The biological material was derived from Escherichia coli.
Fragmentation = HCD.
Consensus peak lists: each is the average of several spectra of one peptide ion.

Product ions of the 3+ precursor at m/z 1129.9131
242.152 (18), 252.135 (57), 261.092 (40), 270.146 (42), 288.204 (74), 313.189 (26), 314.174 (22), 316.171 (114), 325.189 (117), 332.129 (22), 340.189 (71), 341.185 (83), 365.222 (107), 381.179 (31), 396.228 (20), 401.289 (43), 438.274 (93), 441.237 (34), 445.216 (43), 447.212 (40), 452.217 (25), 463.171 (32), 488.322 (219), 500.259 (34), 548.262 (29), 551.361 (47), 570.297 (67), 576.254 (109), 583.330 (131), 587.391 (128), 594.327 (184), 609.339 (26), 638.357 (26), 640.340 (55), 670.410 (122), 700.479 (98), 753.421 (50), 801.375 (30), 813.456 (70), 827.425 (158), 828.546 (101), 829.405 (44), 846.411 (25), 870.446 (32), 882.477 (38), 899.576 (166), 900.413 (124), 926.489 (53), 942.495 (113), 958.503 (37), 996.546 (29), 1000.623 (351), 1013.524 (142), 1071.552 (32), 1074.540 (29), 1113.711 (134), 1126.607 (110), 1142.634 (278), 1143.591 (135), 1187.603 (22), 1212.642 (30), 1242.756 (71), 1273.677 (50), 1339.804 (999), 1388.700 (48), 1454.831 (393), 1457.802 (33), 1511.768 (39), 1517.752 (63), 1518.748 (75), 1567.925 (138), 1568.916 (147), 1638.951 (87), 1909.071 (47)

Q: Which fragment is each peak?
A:
m/z 288.20: y2 +IR
m/z 401.29: y3 +I
m/z 488.32: y4 +S
m/z 587.39: y5 +V
m/z 700.48: y6 +I
m/z 828.55: y7 +Q
m/z 899.58: y8 +A
m/z 1000.62: y9 +T
m/z 1113.71: y10 +I
m/z 1242.76: y11 +E
m/z 1339.80: y12 +P
m/z 670.41: y12^2
m/z 1454.83: y13 +D
m/z 1567.93: y14 +L
m/z 1638.95: y15 +A
m/z 829.41: b7
m/z 242.15: QI internal
m/z 252.14: PTA-H2O internal
m/z 261.09: ME internal
m/z 270.15: PTA internal
m/z 313.19: AQI internal
m/z 325.19: PQV internal
m/z 340.19: PEI internal
m/z 341.19: PTAA internal
m/z 441.24: PEIT internal
m/z 640.34: PEITAQ internal
m/z 1568.92: y14 iso1

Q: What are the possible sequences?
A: LMMEPQVM(+15.99)LFDEPTAALDPEITAQIVSIIR
Certainty: 0.90

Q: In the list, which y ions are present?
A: y2, y3, y4, y5, y6, y7, y8, y9, y10, y11, y12, y13, y14 and y15.

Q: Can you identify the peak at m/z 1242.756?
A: You are looking at y11 at m/z 1242.756, which corresponds to the last 11 residues (EITAQIVSIIR), charge 1+.

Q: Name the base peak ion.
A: m/z 1339.804 is labelled y12, which refers to the last 12 residues (PEITAQIVSIIR), charge 1+.